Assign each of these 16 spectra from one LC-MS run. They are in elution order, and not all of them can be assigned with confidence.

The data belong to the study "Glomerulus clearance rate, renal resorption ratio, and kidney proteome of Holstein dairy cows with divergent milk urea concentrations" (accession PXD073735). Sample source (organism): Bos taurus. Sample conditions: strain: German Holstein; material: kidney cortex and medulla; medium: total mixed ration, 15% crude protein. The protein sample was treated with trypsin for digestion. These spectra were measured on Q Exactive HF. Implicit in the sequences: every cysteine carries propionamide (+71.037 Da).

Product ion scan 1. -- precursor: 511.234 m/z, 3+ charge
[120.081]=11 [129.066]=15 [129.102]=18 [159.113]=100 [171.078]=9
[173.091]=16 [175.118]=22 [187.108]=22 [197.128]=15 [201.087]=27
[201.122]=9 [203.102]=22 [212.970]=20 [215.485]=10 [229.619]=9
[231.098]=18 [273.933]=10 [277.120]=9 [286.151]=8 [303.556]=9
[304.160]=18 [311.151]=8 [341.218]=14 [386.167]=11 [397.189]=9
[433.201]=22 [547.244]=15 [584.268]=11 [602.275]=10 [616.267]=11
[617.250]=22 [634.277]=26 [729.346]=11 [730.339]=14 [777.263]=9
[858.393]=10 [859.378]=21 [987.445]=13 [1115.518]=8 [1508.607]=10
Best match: no confident match

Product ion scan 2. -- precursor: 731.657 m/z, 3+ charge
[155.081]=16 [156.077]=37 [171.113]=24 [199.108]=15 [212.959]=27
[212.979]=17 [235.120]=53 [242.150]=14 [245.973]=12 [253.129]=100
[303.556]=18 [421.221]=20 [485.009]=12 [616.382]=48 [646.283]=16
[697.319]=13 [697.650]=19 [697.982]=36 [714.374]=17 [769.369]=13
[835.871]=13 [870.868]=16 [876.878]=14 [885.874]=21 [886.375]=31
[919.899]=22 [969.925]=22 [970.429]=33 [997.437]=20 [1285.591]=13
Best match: TPGPDDASGSEEADREGVPAPH as its M+2 isotope
Confidence: high, 90%
Annotation: y1 (156.077); a2 (171.113); b2 (199.108); y2-H2O (235.120); y2 (253.129); y4 (421.221); y13++ (697.319); b18-H2O++ (876.878); b18++ (885.874); b18++ iso1 (886.375); y18++ (919.899); b20++ (969.925); b20++ iso1 (970.429)

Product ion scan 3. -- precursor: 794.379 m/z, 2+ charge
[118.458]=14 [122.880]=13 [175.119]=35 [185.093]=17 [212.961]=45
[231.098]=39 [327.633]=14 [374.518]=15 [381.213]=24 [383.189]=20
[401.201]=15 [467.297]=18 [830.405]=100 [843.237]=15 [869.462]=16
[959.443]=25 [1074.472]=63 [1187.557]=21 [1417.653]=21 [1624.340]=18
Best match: AVTELN[Deamidated]EPLSNEDR
Confidence: high, 90%
Annotation: y1 (175.119); int. TE (231.098); b4-H2O (383.189); b4 (401.201); y7 (830.405); y8 (959.443); y9 (1074.472); y10 (1187.557); y12 (1417.653)

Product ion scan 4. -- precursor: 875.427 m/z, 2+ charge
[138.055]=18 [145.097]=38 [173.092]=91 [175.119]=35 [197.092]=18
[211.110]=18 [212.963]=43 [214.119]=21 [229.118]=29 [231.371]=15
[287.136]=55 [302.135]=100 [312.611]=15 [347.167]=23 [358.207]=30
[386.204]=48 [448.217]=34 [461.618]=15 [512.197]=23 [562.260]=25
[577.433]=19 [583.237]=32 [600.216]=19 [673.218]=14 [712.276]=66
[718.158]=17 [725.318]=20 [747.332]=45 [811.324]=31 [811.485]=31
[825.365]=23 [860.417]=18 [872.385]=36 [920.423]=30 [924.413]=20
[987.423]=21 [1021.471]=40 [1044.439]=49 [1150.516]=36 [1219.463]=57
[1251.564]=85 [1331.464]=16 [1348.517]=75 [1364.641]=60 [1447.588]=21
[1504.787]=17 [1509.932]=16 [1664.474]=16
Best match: TANVLTQ[Deamidated]TCGLQTGDR
Confidence: very high, 99%
Annotation: a2 (145.097); b2 (173.092); y1 (175.119); b3 (287.136); y3 (347.167); a4 (358.207); b4 (386.204); y4 (448.217); y8 (920.423); y9 (1021.471); y10 (1150.516); y11 (1251.564); y12 (1364.641)

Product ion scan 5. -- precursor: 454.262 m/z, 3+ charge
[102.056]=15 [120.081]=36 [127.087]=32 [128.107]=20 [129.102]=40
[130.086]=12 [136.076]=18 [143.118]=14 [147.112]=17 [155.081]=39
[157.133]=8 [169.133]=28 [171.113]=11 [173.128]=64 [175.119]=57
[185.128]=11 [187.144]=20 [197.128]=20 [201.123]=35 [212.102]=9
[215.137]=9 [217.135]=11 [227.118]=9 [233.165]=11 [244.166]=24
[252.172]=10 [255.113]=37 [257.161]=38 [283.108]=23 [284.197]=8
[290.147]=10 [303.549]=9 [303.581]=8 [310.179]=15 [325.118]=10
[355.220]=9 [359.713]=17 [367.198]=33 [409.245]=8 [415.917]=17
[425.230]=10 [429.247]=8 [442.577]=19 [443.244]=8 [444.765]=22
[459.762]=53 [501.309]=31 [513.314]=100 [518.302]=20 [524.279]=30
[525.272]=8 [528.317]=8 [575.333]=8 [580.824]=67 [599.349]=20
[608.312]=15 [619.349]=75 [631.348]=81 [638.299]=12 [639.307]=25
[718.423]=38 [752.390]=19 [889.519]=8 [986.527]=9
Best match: NPFLAVVTTNRK as its M+1 isotope
Confidence: very high, 99%
Annotation: imm(F) (120.081); y1-H2O (129.102); y1-NH3 (130.086); y1 (147.112); b2 (212.102); int. LAV (284.197); y5++ (310.179); y6++ (359.713); y7++ (409.245); y11+++ (415.917); int. PFLA (429.247); y8++ (444.765); y9++ (501.309); y4 (518.302); int. PFLAV (528.317); y5 (619.349); y6 (718.423)

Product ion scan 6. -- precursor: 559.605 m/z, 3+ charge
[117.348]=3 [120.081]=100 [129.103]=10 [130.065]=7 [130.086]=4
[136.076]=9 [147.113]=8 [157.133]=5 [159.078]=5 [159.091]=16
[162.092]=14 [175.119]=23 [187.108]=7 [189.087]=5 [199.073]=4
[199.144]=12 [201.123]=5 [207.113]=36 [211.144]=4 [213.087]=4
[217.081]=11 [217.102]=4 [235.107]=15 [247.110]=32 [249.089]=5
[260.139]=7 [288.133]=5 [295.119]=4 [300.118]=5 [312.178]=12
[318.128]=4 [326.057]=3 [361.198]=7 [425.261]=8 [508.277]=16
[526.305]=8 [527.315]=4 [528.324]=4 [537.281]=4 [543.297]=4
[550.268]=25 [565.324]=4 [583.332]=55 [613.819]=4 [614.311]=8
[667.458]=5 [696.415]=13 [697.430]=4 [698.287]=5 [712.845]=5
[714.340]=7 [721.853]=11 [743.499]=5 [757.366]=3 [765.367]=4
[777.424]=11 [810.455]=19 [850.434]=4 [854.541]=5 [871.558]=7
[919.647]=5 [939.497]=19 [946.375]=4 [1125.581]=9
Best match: FSSETWQ[Deamidated]NLGTLHR
Confidence: very high, 98%
Annotation: imm(F) (120.081); int. GT (159.078); imm(W) (159.091); y1 (175.119); int. SE-CO (189.087); int. SE-H2O (199.073); a2 (207.113); int. SE (217.081); b2 (235.107); int. TW-CO (260.139); int. TW (288.133); int. SET-H2O (300.118); y2 (312.178); int. SET (318.128); y3 (425.261); y4 (526.305); y5-H2O (565.324); y5 (583.332); y10++ (613.819); y6 (696.415); y12-H2O++ (712.845); y12++ (721.853); y13++ (765.367); y7 (810.455); y8 (939.497); y9 (1125.581)

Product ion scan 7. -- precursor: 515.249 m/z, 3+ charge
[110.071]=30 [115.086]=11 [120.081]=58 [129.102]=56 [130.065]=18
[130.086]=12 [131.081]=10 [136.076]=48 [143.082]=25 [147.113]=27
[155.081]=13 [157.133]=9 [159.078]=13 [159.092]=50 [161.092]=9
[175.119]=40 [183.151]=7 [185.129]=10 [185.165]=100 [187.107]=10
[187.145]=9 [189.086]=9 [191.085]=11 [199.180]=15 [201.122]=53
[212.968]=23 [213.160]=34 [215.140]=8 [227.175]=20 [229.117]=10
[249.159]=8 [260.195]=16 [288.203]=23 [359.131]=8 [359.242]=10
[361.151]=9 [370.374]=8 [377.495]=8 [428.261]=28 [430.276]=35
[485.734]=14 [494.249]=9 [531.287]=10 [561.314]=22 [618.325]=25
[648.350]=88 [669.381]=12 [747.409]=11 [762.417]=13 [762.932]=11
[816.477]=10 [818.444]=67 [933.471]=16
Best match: ASSSGGYWVSMAAIR as its M+1 isotope
Confidence: very high, 99%
Annotation: a2 (131.081); imm(Y) (136.076); b2 (159.078); imm(W) (159.092); y1 (175.119); y2 (288.203); y3 (359.242); int. SMAA (361.151); y4 (430.276); y5 (561.314); y6 (648.350); y7 (747.409)

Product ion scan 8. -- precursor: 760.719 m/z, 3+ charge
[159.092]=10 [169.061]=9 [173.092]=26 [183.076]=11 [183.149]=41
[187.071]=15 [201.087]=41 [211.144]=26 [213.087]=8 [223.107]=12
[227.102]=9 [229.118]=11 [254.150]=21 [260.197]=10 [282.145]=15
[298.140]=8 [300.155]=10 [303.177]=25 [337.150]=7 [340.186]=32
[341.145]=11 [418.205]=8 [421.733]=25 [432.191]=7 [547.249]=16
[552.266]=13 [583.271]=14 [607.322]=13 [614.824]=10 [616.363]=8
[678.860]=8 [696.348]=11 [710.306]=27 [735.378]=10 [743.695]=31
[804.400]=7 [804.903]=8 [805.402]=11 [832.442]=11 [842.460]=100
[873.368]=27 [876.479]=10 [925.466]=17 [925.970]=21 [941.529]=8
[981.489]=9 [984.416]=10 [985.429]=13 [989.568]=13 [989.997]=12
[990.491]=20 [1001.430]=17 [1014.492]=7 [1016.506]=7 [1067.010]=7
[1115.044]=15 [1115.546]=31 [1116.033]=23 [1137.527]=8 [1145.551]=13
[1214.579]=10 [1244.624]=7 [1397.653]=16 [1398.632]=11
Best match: EAVEGALHVQECVPENLELK as its M+2 isotope
Confidence: high, 90%
Annotation: a2 (173.092); b2-H2O (183.076); b2 (201.087); y2 (260.197); b3-H2O (282.145); b3 (300.155); int. PEN (341.145); y7++ (421.733); int. PENLE (583.271); y5 (616.363); y13++ (804.903); y13++ iso1 (805.402); y7 (842.460); y16++ (925.466); y16++ iso1 (925.970); y8 (941.529); y17-NH3++ (981.489); y17++ (989.997); y17++ iso1 (990.491); b10-H2O (1016.506); b11-H2O (1145.551); y10 (1244.624)

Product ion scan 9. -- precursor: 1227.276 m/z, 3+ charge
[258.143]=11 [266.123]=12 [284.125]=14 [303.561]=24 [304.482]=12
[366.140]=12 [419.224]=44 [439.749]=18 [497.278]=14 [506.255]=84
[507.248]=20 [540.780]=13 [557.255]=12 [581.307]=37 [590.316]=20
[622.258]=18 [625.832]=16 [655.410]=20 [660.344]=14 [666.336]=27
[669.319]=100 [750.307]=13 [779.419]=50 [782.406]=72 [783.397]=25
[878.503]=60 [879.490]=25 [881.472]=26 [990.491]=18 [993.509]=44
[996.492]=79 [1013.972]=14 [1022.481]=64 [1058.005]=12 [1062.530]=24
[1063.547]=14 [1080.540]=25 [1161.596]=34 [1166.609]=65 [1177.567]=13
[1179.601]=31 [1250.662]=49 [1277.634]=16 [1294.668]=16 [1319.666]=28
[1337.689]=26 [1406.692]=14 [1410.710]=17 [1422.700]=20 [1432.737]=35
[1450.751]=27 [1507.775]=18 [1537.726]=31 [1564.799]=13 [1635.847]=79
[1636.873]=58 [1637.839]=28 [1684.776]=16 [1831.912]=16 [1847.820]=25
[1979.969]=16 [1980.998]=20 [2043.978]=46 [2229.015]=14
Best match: HQCLLLVDSVASLGGAPVYM[Oxidation]DQQGIDVLYSGSQK as its M+1 isotope
Confidence: very high, 99%
Annotation: y2-NH3 (258.143); b2 (266.123); y4 (419.224); b7++ (439.749); y5 (506.255); b9++ (540.780); b10-H2O++ (581.307); b10++ (590.316); b11++ (625.832); b12-H2O++ (660.344); b5 (666.336); y6 (669.319); int. PVYM[Oxidation]DQ (750.307); b6 (779.419); y7 (782.406); b7 (878.503); y8 (881.472); y18-CH4SO++ (990.491); b8 (993.509); y9 (996.492); y18-NH3++ (1013.972); y18++ (1022.481); y19++ (1058.005); b9-H2O (1062.530); b9 (1080.540); b10-H2O (1161.596); y11 (1166.609); b10 (1179.601); b11 (1250.662); y12-NH3 (1277.634); y12 (1294.668); b12-H2O (1319.666); b12 (1337.689); y13 (1422.700); b13-H2O (1432.737); b13 (1450.751); b14 (1507.775); y14 (1537.726); b15 (1564.799); b16 (1635.847); y15 (1684.776); y16 (1847.820); y18-CH4SO (1979.969); y18 (2043.978); y21 (2229.015)

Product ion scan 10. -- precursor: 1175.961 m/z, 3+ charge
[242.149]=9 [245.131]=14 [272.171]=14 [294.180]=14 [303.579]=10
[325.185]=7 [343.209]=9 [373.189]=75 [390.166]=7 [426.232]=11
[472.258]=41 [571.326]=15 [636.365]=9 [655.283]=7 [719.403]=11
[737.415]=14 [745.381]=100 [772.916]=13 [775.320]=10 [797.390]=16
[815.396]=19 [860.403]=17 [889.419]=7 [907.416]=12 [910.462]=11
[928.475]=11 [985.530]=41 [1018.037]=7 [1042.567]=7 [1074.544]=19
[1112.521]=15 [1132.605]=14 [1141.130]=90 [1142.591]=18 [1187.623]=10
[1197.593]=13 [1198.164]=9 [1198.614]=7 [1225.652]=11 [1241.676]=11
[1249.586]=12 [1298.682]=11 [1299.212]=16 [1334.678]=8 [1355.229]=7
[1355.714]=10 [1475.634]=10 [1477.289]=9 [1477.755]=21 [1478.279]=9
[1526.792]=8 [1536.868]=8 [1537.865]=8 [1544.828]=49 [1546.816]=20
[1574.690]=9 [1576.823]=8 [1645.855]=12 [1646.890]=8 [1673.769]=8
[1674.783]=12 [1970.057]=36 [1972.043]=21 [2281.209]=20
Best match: MIQVVDEIDSIPTLPNLTPLFITIDPERDTK as its M+2 isotope
Confidence: very high, 99%
Annotation: int. IQ (242.149); b2 (245.131); int. LPN (325.185); b3 (373.189); int. TLPN (426.232); b4 (472.258); b5 (571.326); y6 (745.381); y13++ (772.916); b7-H2O (797.390); b7 (815.396); y7 (860.403); b8-H2O (910.462); b8 (928.475); y17++ (985.530); y9 (1074.544); b10-H2O (1112.521); y20-NH3++ (1132.605); y20++ (1141.130); y10 (1187.623); y23++ (1298.682); y11 (1334.678); y24++ (1355.229); y26++ (1477.289); y27++ (1526.792); y13 (1544.828); y14 (1645.855); y17 (1970.057); y20 (2281.209)

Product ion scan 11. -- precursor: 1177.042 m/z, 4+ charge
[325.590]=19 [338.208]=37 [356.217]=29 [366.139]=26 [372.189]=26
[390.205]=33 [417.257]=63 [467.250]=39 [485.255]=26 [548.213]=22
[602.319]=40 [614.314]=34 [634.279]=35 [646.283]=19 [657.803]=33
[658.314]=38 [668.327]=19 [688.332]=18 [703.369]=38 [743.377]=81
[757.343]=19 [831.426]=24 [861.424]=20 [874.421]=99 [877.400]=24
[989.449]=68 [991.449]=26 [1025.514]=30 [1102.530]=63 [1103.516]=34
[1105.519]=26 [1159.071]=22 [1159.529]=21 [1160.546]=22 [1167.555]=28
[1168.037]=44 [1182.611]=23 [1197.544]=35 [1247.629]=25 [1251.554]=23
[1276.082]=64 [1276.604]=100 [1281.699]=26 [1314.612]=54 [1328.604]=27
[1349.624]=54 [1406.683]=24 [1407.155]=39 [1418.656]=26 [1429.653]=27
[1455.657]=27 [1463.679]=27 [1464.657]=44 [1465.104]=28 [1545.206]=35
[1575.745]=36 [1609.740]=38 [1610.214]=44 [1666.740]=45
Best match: ELLEFAQFGCYLEYDLFGTELFHYQFNPDIDMPNDNKR as its M+2 isotope
Confidence: high, 90%
Annotation: b3-H2O (338.208); b3 (356.217); y6++ (372.189); int. LEF (390.205); y3 (417.257); b4-H2O (467.250); b4 (485.255); b5-H2O (614.314); y11++ (657.803); b6 (703.369); y6 (743.377); b7 (831.426); y7 (874.421); y8 (989.449); y9 (1102.530); y21++ (1276.082); y11 (1314.612); y22++ (1349.624); y24++ (1463.679); y25++ (1545.206); y13 (1575.745); y26++ (1609.740)

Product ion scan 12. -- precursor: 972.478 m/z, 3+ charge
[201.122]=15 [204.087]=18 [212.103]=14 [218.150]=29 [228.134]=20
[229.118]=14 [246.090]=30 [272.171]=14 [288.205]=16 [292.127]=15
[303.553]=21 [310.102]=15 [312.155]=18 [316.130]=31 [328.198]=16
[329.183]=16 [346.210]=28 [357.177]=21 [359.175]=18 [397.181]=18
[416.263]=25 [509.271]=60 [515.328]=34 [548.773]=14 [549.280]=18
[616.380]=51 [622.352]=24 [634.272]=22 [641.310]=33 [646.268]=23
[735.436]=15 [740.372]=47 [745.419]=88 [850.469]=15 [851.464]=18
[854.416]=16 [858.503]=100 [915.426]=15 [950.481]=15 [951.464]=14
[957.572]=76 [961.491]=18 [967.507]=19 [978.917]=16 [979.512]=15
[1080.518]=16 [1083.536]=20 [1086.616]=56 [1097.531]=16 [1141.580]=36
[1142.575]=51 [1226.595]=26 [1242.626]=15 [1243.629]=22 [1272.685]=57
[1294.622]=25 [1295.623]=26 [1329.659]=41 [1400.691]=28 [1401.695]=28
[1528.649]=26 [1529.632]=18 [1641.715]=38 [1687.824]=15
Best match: NPNAMLVNLEECLASTYQDILYQAK as its M+3 isotope
Confidence: very high, 99%
Annotation: y2-NH3 (201.122); b2 (212.103); y2 (218.150); y3-H2O (328.198); y3-NH3 (329.183); y3 (346.210); int. NLE (357.177); int. CLA (359.175); b4 (397.181); y4 (509.271); y5 (622.352); b6 (641.310); y6 (735.436); b7 (740.372); y7 (850.469); b8 (854.416); b9-NH3 (950.481); y8-NH3 (961.491); b9 (967.507); y9 (1141.580); y9 iso1 (1142.575); y10 (1242.626); y10 iso1 (1243.629); y11 (1329.659); y12 (1400.691); y12 iso1 (1401.695); y14 (1687.824)

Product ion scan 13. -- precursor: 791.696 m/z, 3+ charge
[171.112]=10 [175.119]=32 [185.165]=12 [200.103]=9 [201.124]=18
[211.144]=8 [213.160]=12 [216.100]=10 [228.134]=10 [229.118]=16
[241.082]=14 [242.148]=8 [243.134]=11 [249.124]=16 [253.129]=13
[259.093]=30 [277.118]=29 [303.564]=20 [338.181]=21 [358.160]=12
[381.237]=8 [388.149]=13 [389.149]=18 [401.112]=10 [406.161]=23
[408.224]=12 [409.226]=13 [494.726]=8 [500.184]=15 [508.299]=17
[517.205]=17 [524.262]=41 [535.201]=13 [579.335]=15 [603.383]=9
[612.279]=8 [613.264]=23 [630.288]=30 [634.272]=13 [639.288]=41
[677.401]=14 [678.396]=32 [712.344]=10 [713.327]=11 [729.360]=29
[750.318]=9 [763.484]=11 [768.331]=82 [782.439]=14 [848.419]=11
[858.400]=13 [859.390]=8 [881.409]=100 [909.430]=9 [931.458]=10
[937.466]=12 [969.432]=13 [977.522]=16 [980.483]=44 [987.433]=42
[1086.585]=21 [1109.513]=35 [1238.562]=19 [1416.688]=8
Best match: QCDVLVEEFEEVIEDWYR as its M+1 isotope
Confidence: very high, 99%
Annotation: y1 (175.119); int. VL-CO (185.165); int. VE-CO (201.124); int. VL (213.160); int. VE (229.118); int. EE-H2O (241.082); int. IE (243.134); int. EF-CO (249.124); int. EE (259.093); int. EF (277.118); y2 (338.181); int. VEE (358.160); int. EEF-H2O (388.149); int. CDV (389.149); b3-NH3 (401.112); int. EEF (406.161); b4-NH3 (500.184); b4 (517.205); y3 (524.262); int. EEFE (535.201); b5-H2O (612.279); b5-NH3 (613.264); b5 (630.288); y4 (639.288); b6-NH3 (712.344); b6 (729.360); y5-H2O (750.318); y5 (768.331); b7 (858.400); y6 (881.409); b8-H2O (969.432); y7 (980.483); b8 (987.433); y8 (1109.513); y9 (1238.562)

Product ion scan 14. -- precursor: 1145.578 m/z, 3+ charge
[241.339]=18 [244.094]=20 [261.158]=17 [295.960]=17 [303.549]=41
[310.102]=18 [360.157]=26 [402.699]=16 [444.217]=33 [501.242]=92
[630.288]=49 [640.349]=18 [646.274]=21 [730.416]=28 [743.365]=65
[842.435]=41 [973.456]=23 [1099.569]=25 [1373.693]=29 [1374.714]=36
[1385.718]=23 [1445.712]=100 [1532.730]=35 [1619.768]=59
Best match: FILDQITEGQLDWAALSSPFDIMVLEGPDGR as its M+1 isotope
Confidence: high, 90%
Annotation: int. DQ (244.094); b2 (261.158); int. PFD (360.157); y4 (444.217); y5 (501.242); y6 (630.288); b6 (730.416); y7 (743.365); y8 (842.435); b12 (1373.693); y13 (1445.712); y14 (1532.730); y15 (1619.768)

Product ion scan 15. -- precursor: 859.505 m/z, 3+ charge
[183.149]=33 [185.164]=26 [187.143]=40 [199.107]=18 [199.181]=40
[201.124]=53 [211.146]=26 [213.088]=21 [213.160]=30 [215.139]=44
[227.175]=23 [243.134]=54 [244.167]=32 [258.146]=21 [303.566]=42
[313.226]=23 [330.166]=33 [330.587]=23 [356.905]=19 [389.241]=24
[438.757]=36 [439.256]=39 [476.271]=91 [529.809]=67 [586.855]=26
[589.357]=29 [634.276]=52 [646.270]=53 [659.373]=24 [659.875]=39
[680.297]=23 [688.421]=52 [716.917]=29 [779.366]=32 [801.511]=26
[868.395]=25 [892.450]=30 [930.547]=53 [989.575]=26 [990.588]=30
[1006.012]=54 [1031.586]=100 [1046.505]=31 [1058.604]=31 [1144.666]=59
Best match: LRNPPINALSLELLTELVISLEK as its M+1 isotope
Confidence: very high, 99%
Annotation: int. PI-CO (183.149); int. LV-CO (185.164); int. LT-CO (187.143); int. LL-CO (199.181); int. LS (201.124); int. PI (211.146); int. LV (213.160); int. LT (215.139); int. LL (227.175); int. LE (243.134); y2-H2O (258.146); int. SLE (330.166); y3 (389.241); b8++ (438.757); b8++ iso1 (439.256); y4 (476.271); b10-H2O++ (529.809); y5 (589.357); b12++ (659.875); y6 (688.421); y7 (801.511); y8 (930.547); b9 (989.575); y18-H2O++ (990.588); y9 (1031.586); b10-H2O (1058.604); y10 (1144.666)

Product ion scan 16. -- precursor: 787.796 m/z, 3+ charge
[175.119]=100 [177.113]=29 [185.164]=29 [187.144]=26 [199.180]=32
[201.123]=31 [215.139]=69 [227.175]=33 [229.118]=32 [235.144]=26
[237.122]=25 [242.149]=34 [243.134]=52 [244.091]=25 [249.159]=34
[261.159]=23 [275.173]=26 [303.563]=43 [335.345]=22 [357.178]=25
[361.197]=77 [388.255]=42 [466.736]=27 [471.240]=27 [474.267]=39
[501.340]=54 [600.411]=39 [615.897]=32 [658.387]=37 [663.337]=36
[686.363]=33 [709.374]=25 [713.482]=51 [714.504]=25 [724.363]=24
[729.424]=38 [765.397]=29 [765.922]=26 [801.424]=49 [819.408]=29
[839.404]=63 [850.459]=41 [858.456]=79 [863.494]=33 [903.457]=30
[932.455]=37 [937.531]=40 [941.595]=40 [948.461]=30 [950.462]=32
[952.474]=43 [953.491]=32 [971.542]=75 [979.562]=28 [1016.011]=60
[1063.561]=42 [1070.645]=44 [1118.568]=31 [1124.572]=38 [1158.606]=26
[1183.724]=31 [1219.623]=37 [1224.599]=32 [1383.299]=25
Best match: DKTIDLYTLLLEDILVLLQK as its M+2 isotope
Confidence: very high, 99%
Annotation: y2 (275.173); y3 (388.255); b8-H2O++ (466.736); y4 (501.340); y5 (600.411); b6 (686.363); y6 (713.482); b8-H2O (932.455); y8 (941.595); b9 (1063.561); y9 (1070.645); y10 (1183.724)